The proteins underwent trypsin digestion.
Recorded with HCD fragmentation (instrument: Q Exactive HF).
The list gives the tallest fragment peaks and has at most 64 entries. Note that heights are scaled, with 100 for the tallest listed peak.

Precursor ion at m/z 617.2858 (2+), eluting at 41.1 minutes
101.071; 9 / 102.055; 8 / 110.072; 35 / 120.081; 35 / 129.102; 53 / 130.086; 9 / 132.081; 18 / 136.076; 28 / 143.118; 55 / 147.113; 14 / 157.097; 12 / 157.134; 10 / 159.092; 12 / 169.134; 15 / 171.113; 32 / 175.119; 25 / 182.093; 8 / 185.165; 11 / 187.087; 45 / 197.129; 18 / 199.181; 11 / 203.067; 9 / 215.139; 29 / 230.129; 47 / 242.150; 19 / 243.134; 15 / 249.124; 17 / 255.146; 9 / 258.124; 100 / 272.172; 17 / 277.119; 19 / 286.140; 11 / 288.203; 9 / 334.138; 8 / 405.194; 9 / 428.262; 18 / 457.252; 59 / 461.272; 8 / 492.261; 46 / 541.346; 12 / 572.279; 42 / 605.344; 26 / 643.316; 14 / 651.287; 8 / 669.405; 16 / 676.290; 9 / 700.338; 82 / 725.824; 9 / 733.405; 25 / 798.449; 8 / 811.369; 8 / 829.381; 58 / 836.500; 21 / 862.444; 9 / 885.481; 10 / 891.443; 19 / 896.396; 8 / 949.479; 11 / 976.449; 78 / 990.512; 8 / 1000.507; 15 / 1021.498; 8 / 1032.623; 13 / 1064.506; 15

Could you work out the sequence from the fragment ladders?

The precursor has m/z 617.2858 and charge 2+, which gives a neutral mass of 1232.557 Da.

y ladder from the C-terminus, baseline water + proton = 19.018:
y1 175.119: +156.101 = R
y2 272.172: +97.053 = P
y4 457.252: +185.080 = perhaps A + N, or G + Q (order unknown)
y5 572.279: +115.027 = possibly D
y6 643.316: +71.037 = A
y7 700.338: +57.022 = G
y8 829.381: +129.043 = E
y9 976.449: +147.068 = F
Remainder from the last y ion to MH+: 257.12 = perhaps A + W, or E + Q (order unknown)

b ions read from the N-terminal end; the starting point is a proton (1.007):
b2 258.124: +257.117 = perhaps A + W, or E + Q (order unknown)
b3 405.194: +147.070 = F

Combined: <257.117>FEGA<115.027><185.080>PR. These steps give only the mass of each gap.

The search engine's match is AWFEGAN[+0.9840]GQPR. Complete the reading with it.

AW weighs 257.116, for the gap of 257.117.
N[+0.9840] weighs 115.027, for the gap of 115.027.
GQ weighs 185.080, for the gap of 185.080.
Whole peptide: calculated 1232.557 Da, measured 1232.557.

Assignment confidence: 0.99
Annotated peaks:
mz,ion
175.119,y1+
272.172,y2+
457.252,y4+
572.279,y5+
643.316,y6+
700.338,y7+
829.381,y8+
976.449,y9+
258.124,b2+
405.194,b3+
255.146,y2-NH3+
811.369,y8-H2O+
230.129,a2+
249.124,int FE-CO
277.119,int FE
334.138,int FEG
101.071,imm(Q)
102.055,imm(E)
120.081,imm(F)
159.092,imm(W)